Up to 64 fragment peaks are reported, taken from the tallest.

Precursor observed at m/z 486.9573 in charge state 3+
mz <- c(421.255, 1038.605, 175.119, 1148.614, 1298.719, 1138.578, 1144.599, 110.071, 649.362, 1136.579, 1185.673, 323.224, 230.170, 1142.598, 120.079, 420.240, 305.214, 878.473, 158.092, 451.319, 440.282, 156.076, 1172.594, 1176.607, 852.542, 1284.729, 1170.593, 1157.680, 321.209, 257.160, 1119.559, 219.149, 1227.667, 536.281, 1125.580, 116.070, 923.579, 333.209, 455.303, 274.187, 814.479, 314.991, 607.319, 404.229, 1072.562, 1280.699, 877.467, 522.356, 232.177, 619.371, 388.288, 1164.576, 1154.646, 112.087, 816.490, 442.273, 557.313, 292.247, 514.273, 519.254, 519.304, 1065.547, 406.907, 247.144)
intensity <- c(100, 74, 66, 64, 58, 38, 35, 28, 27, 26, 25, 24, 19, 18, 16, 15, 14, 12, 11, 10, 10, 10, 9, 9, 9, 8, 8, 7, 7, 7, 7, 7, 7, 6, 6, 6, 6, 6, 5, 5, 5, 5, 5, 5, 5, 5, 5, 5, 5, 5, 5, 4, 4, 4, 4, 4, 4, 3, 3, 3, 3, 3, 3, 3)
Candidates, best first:
1. [TMTpro]-DK[TMTpro]ADFVR 99%
Calculated mass: 1457.8488 Da
Error: +0.9 ppm
Backbone bonds with an ion: 6 of 6
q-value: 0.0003
Species: Mus musculus
Residues whose order the peaks leave open: none
Peaks accounted for: immonium R-NH3 (112.09) | immonium F (120.08) | y1-NH3 (158.09) | y1 (175.12) | y2-NH3 (257.16) | y2 (274.19) | tag ion (305.21) | y3-NH3 (404.23) | b1 (420.24) | y3 (421.26) | y4-NH3 (519.25) | y4 (536.28) | y5 (607.32) | int. K[TMTpro]AD (619.37) | b2 (852.54) | b3 (923.58) | b4 (1038.61) | a5 (1157.68) | b5 (1185.67)

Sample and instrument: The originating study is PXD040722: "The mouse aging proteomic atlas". Sample origin: Mus musculus. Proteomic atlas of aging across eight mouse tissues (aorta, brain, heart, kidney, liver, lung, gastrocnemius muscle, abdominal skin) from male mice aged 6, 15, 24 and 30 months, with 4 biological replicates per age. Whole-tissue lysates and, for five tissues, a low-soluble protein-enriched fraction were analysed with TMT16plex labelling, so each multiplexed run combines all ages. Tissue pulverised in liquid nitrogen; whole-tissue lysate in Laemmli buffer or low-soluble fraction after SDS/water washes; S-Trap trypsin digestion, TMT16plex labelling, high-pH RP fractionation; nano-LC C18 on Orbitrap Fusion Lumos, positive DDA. Conditions of this sample: strain: C57BL/6J; genotype: wild type; mixed in run: ages 6, 15, 24 and 30 months. enzyme=trypsin. The instrument in this experiment was Orbitrap Fusion Lumos.